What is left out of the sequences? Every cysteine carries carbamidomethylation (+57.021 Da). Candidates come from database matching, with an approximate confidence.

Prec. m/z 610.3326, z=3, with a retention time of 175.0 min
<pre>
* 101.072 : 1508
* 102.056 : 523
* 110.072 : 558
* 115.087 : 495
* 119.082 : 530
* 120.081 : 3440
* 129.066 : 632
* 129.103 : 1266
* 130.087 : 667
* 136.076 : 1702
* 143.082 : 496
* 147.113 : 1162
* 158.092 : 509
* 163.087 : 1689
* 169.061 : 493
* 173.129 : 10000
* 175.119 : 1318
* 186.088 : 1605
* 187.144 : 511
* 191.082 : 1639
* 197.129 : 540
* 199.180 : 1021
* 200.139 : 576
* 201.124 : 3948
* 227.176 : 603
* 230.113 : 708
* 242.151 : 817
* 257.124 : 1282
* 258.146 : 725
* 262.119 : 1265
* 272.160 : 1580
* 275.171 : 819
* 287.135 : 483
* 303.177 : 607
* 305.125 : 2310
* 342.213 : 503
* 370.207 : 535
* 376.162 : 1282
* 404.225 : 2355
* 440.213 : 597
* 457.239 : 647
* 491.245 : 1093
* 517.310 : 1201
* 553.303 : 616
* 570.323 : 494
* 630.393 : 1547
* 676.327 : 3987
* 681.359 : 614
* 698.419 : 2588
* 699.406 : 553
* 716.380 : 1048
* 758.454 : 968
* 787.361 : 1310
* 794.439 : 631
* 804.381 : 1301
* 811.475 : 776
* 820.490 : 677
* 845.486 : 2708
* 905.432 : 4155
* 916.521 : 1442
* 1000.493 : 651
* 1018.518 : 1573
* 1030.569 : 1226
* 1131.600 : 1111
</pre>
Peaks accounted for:
y1 147.113
y2 275.171
y4 491.245
y6 676.327
y7 804.381
y8 905.432
y9 1018.518
y10 1131.600
b2 201.124
b3 272.160
b5 457.239
b6 570.323
b8 811.475
y1-H2O 129.103
y1-NH3 130.087
y2-NH3 258.146
y7-NH3 787.361
y9-H2O 1000.493
b5-NH3 440.213
b6-NH3 553.303
b7-NH3 681.359
b8-NH3 794.439
a2 173.129
internal AA-CO 115.087
internal AA 143.082
internal AN-CO 158.092
internal AN 186.088
internal LL-CO 199.180
internal LL 227.176
internal TQ 230.113
internal LQ 242.151
internal AAN 257.124
internal TQG 287.135
internal LAAN 370.207
Q immonium 101.072
E immonium 102.056
Candidate: SLAANLQLLTQGQSEQK (very high)
Elemental formula: C77H133N23O28
Calculated monoisotopic mass: 1827.9690 Da
Error: +3.8 ppm
Explained intensity: 58%
Bond coverage: 12 of 16
Precursor neutral mass: 1827.976 Da
Stretches of unproven order: S1-L2, A4-N5, G12-Q13, S14-E15

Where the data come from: The sample was prepared from Homo sapiens. Sample conditions: material: cell line; strain: TOV112D. enzyme=trypsin. Method used for fragmentation: HCD.